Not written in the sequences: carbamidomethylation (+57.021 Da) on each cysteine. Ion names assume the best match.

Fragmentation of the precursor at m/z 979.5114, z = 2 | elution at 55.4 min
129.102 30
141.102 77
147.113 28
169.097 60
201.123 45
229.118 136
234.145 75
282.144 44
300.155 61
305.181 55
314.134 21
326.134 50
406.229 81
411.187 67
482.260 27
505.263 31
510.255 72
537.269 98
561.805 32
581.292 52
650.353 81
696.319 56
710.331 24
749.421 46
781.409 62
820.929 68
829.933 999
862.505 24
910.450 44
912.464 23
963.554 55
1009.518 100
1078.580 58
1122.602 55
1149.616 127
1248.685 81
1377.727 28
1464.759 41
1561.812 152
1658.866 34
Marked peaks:
y1 +K 147.113
y2 +S 234.145
y3 +A 305.181
y4 +T 406.229
y5 +M 537.269
y6 +I 650.353
y7 +V 749.421
y8 +L 862.505
y9 +T 963.554
y10 +D 1078.580
y11 +A 1149.616
y12 +V 1248.685
y13 +E 1377.727
y14 +S 1464.759
y15 +P 1561.812
y15^2 781.409
y16 +P 1658.866
y16^2 829.933
b2 +VE 229.118
b3 +A 300.155
b6 +PPS 581.292
b7 +E 710.331
y1-18 129.102
y16-18^2 820.929
b3-18 282.144
a2 201.123
int. AP-28 141.102
int. AP 169.097
int. PSE 314.134
int. PPSE 411.187
int. PPSEV 510.255
Sequences that fit:
- VEAPPSEVADTLVIMTASK (99%)
Modifications: none | Formula: C85H144N20O30S | Theoretical neutral mass: 1957.0078 Da | Precursor error: +0.2 ppm | Source protein: Isoform 4 of Microtubule-associated protein 4 (MAP4, P27816-4) | Residues: 308-326 | Protein's organism: Homo sapiens

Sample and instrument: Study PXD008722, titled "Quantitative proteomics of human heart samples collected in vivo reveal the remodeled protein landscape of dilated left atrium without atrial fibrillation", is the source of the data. The sample material stems from Homo sapiens. Sample details: material: right atrium biopsy; clinical group: mitral valve regurgitation; fraction: 4. Proteolysis: trypsin. Instrument = Q Exactive; fragmentation = HCD.